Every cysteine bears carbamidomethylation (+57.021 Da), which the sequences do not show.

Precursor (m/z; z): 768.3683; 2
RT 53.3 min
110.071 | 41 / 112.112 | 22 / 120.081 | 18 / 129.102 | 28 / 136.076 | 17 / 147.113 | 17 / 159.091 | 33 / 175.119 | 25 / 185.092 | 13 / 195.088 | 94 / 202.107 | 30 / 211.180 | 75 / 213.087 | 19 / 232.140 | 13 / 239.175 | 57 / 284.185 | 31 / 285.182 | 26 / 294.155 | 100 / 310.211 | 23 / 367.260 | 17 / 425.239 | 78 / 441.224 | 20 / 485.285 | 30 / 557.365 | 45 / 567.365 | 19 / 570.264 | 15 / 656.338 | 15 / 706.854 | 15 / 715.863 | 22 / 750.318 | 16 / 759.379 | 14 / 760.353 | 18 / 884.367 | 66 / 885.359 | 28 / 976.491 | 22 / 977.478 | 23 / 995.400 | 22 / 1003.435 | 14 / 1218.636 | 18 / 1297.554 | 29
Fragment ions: imm H = 110.071 | y1-H2O = 129.102 | y1 = 147.113 | a2 = 211.180 | b2 = 239.175 | b3 = 310.211 | b4 = 425.239 | y7 = 884.367 | y8-NH3 = 995.400 | y11 = 1297.554
Candidate sequences:
#1 [Delta:H(2)C(2)]-VLADVQPCHNNDK [doubtful, 35%]

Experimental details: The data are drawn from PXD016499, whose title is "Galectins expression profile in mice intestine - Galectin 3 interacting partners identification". Source species: Mus musculus. The sample: strain: C57BL/6; material: jejunum enterocytes. Protease: trypsin. Fragmentation method: HCD.